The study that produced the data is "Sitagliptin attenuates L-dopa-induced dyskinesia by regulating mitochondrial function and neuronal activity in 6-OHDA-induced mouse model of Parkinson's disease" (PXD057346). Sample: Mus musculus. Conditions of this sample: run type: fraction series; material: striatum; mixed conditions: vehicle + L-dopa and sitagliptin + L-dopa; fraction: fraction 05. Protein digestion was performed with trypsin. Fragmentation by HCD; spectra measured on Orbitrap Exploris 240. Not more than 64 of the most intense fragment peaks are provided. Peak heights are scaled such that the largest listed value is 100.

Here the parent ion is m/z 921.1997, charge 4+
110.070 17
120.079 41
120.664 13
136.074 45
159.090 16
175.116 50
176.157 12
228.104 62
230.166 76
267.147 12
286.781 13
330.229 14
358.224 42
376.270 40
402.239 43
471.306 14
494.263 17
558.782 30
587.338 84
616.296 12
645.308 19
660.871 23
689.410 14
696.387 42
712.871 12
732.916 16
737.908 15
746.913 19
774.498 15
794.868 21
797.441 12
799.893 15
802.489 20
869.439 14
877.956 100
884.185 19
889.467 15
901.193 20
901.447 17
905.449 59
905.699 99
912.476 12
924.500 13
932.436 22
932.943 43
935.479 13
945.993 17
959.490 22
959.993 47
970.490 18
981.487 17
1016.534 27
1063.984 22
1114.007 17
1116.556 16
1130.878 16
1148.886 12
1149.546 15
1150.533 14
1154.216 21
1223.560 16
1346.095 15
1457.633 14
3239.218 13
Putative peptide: [TMT6plex]-QITK[TMT6plex]EDFATFDYILC[Carbamidomethyl]M[Oxidation]DESNLRDLNR, probability 99%
PTMs: a TMT 6/10/11-plex tag on the N-terminus, a TMT 6/10/11-plex tag on K4, carbamidomethylation on C15 and oxidation on M16 | Molecular formula: C154[13C]8H255N39[15N]2O52S2 | Explained intensity: 47% | Bond coverage: 13 of 25 | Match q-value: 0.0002 | Protein match: Low molecular weight phosphotyrosine protein phosphatase (Acp1, Q9D358) | Position in protein: 77-102 | Observed mass: 3680.770 Da | Order taken from the database: T3-D6, F10-D11, I13-M16, S19-D23, L24-N25
Matched peaks:
120.079  imm. F
136.074  imm. Y
175.116  y1+
230.166  whole tag
330.229  a1+
358.224  b1+
402.239  y3+
471.306  b2+
494.263  y8++
558.782  y9++
587.338  b6++
616.296  y10++
660.871  b7++
696.387  b8++
737.908  b9-H2O++
746.913  b9++
869.439  b11-NH3++
877.956  b11++
959.490  b12++
959.993  b12++ isotope
970.490  y8-NH3+
1116.556  y9+